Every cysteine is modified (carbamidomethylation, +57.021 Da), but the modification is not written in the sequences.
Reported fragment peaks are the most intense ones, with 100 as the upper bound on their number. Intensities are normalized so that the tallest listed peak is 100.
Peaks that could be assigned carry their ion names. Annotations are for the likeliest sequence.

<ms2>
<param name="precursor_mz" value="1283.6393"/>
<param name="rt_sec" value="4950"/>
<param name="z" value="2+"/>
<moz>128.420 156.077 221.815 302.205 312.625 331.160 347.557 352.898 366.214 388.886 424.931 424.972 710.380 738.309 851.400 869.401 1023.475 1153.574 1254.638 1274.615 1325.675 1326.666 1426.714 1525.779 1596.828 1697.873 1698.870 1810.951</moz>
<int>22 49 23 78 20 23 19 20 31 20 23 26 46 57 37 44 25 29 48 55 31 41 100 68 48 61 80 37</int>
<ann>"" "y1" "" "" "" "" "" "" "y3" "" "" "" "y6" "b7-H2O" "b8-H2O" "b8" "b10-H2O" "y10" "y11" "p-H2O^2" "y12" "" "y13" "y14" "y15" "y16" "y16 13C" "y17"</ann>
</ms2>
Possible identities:
* GEFTGTYITAVTATSNEIKESPLH - 90%
Mods: none
Chemical formula: C113H176N28O40
Monoisotopic mass: 2565.2599 Da
Precursor error: +1.6 ppm
Explained intensity: 73%
Backbone bonds with an ion: 11 of 23
Specificity: one end was not made by the enzyme
Order taken from the database: G1-Y7, S15-I18, K19-S21, P22-L23

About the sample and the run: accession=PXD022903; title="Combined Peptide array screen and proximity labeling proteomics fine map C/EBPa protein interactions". The sample was taken from Homo sapiens. Recorded for this sample: strain: NB4; material: cells; extract: neutravidin pulldown of biotinylated proteins; method: BioID, label-free DDA, Q Exactive HF-X. For digestion, trypsin was used. Method used for fragmentation: HCD.